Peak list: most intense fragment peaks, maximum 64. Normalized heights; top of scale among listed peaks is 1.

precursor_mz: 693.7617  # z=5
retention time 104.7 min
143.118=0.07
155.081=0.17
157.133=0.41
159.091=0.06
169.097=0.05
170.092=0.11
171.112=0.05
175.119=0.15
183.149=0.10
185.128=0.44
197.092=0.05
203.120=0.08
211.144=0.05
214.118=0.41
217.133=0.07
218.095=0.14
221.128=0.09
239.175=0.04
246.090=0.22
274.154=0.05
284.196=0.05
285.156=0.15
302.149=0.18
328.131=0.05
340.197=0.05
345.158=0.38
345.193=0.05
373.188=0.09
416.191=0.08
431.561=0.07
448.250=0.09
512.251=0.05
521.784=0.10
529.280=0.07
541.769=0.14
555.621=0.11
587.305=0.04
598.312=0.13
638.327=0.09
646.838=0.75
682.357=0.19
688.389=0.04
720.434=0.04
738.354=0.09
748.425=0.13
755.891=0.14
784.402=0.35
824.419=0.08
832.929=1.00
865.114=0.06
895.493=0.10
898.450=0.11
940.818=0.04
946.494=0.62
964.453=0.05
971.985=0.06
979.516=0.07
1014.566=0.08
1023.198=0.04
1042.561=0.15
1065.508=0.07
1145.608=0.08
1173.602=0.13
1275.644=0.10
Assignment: LAVNMVPFPRLHFFMPGFAPLTSRGSQQYR [almost certain, 99%]
Chemical formula: C161H242N44O38S2
Matched intensity: 82%
Cleavages seen: 18 of 29
Residues whose order the peaks leave open: L1-A2, P7-F8, P9-H12, T22-R24, G25-Y29
Fragment ions:
ion	m/z
y15 2+	832.929
y11 2+	646.838
y24 3+	946.494
b2	185.128
a2	157.133
int VN	214.118
int VNM	345.158
y14 2+	784.402
int NM	246.090
y12 2+	682.357
int PGF	302.149
int PG	155.081
int AVN	285.156
y1	175.119
int NM-CO	218.095
y13 2+	755.891
y9 2+	541.769
int PFPRLH	748.425
y10 2+	598.312
y16 2+	898.450
y15 3+	555.621
int PL-CO	183.149
y11-NH3	1275.644
y11-NH3 2+	638.327
int PGFA	373.188
y6	738.354
y15-NH3 2+	824.419
int AV-CO	143.118
y11 3+	431.561
y25 3+	979.516
b5	529.280
y9-NH3	1065.508
y17 2+	971.985
y22 3+	865.114
int AP	169.097
int AV	171.112
b3	284.196
b5-NH3	512.251
y8-NH3	964.453
int PL	211.144
y26 3+	1023.198
b12 2+	688.389

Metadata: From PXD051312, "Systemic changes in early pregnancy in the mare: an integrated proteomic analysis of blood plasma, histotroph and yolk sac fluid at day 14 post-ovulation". The sample was obtained from Equus caballus. Cleavage enzyme: trypsin. Fragmentation technique: HCD.